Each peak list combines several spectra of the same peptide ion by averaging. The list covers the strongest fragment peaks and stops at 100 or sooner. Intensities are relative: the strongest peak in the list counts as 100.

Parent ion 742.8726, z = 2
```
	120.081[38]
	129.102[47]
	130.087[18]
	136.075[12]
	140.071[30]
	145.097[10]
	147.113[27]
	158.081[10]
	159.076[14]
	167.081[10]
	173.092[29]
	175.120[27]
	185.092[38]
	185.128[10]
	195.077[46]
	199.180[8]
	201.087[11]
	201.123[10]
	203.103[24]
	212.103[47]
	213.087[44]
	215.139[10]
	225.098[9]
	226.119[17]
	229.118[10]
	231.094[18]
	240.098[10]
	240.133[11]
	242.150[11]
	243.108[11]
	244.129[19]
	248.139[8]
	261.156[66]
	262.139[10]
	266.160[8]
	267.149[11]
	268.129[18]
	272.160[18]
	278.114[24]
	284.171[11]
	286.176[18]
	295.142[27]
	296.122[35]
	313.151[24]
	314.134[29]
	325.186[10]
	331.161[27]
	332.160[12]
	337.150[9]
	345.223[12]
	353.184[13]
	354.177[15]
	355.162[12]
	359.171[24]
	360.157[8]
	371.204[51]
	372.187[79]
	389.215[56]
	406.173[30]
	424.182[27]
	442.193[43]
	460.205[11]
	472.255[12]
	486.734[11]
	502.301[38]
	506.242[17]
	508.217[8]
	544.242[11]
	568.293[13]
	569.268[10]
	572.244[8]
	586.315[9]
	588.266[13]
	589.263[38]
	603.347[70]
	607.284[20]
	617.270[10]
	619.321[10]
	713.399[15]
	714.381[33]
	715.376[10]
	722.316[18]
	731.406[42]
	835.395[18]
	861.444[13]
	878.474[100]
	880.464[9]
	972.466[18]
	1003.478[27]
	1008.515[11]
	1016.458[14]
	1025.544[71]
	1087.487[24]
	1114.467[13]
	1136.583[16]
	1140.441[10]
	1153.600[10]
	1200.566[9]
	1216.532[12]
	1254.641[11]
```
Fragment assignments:
  147.113 y1+ +K
  261.156 y2+ +N
  389.215 y3+ +Q
  502.301 y4+ +I
  603.347 y5+ +T
  731.406 y6+ +Q
  878.474 y7+ +F
  1025.544 y8+ +F
  1153.600 y9+ +Q
  1254.641 y10+ +T
  460.205 b4+
  129.102 y1-H2O+
  130.087 y1-NH3+
  244.129 y2-NH3+
  371.204 y3-H2O+
  372.187 y3-NH3+
  586.315 y5-NH3+
  713.399 y6-H2O+
  714.381 y6-NH3+
  861.444 y7-NH3+
  1008.515 y8-NH3+
  1136.583 y9-NH3+
  568.293 y9-H2O++
  213.087 b2-H2O+
  314.134 b3-H2O+
  442.193 b4-H2O+
  589.263 b5-H2O+
  203.103 a2+
  215.139 internal TI
  242.150 internal IQ
  243.108 internal QN
  267.149 internal FF-CO
  295.142 internal FF
  313.151 internal TTQ-H2O
  331.161 internal TTQ
  120.081 immonium F
  332.160 internal TTQ isotope
  715.376 y6-NH3+ isotope
Putative peptide: ETTQFFQTIQNK (almost certain)
Modified residues: none
Calculated mass: 1483.7307 Da
Matched intensity: 54%
Bonds covered: 10 of 11

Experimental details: Sample species: Escherichia coli. Tandem mass spectra were obtained by HCD.